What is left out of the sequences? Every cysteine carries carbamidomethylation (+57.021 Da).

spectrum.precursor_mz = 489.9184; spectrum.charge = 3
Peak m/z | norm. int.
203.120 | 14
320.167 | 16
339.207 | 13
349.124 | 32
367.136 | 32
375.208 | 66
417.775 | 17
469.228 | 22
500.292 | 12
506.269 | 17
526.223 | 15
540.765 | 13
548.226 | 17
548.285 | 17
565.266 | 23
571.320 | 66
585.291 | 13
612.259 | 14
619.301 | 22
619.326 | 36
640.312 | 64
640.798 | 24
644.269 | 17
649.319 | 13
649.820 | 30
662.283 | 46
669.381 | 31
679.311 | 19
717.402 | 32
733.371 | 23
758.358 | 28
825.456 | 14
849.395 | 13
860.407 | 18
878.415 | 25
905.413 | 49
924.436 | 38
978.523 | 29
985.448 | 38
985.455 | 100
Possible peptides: {"AVQAIHDNPFPMK": 0.99}
Mods: none | Elemental formula: C66H102N18O18S | Calculated monoisotopic mass: 1466.7340 Da | Precursor mass error: -0.4 ppm | Bond coverage: 6 of 12 | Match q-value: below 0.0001 | Species: Caulobacter vibrioides
Identified fragments: 367.14 -> int(HDN) | 375.21 -> y3+ | 540.77 -> y9-H2O++ | 585.29 -> y10++ | 619.33 -> y5+ | 640.31 -> y11-H2O++ | 649.32 -> y11++ | 733.37 -> y6+ | 985.46 -> y8+

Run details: Derived from Caulobacter vibrioides NA1000. Conditions of this sample: strain: NA1000; material: whole cells. Enzymatic digestion was performed using trypsin. Acquisition instrument: timsTOF Pro.